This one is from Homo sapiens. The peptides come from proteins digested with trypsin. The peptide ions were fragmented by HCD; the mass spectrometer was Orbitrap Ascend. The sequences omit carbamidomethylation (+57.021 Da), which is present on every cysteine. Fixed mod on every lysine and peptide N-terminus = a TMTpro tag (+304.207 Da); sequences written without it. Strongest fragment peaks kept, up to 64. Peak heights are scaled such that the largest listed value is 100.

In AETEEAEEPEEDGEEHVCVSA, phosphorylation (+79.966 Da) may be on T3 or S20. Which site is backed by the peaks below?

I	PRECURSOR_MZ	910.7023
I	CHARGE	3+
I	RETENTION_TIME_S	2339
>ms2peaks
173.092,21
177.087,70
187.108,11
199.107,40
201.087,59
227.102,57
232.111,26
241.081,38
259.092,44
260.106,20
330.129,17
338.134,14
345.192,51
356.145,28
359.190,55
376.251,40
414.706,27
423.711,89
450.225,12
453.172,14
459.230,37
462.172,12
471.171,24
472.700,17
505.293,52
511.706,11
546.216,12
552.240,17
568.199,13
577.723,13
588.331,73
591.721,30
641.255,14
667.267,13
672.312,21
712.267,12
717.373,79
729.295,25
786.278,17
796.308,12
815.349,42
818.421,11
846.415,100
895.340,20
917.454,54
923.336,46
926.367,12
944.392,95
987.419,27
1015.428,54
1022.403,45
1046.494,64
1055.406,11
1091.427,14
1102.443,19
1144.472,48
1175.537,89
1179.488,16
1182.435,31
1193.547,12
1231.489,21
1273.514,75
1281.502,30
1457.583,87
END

Ion(s) b5 at 944.392, b8 at 1273.514 and y13 at 1457.583: match for T3, no match for S20. The modified site is T3, giving AET(+79.97)EEAEEPEEDGEEHVCVSA.

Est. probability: 99%
Peak assignments: int EA-CO at 173.092, y2 at 177.087, int VS at 187.108, int EP-CO at 199.107, int EA at 201.087, int EP at 227.102, int VC-CO at 232.111, int EE-H2O at 241.081, int EE at 259.092, int VC at 260.106, int EEA at 330.129, int EEP-H2O at 338.134, int EEP at 356.145, b1 at 376.251, int GEEH at 453.172, int PEED at 471.171, b2 at 505.293, b3-H3PO4 at 588.331, y6 at 672.312, b4-H3PO4 at 717.373, y13++ at 729.295, b4 at 815.349, b5-H3PO4 at 846.415, b6-H3PO4 at 917.454, b5 at 944.392, y9 at 987.419, b6 at 1015.428, b7-H3PO4 at 1046.494, y10 at 1102.443, b7 at 1144.472, b8-H3PO4 at 1175.537, y11 at 1231.489, b8 at 1273.514, y13 at 1457.583